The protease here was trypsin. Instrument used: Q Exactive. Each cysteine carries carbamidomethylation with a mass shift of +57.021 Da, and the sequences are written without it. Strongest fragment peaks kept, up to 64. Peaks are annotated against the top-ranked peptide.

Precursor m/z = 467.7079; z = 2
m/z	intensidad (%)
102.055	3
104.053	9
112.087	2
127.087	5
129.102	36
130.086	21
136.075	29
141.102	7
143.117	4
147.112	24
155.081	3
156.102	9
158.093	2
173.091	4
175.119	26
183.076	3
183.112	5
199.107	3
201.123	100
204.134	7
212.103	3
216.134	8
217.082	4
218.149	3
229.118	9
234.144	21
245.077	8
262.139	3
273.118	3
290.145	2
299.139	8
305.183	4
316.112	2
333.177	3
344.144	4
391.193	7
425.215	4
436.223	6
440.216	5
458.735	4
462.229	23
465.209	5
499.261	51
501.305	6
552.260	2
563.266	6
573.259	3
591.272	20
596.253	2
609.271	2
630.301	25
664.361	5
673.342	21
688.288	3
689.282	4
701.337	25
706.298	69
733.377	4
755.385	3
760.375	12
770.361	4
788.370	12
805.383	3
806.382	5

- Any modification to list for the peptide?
  No, none to report.

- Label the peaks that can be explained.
  175.119 [y1], 290.145 [y2], 391.193 [y3], 462.229 [y4], 591.272 [y5], 706.298 [y6], 229.118 [b2], 344.144 [b3], 158.093 [y1-NH3], 273.118 [y2-NH3], 573.259 [y5-H2O], 688.288 [y6-H2O], 201.123 [a2], 316.112 [DEA internal], 102.055 [imm. E], 112.087 [imm. R-NH3]

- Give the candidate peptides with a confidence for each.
  DIDEATDR [99%]

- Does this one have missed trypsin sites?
  None were missed.

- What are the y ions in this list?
  y1, y2, y3, y4, y5 and y6.

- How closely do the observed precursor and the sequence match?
  The error is -2.9 ppm, given a calculated m/z of 467.7093.

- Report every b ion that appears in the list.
  b2 and b3.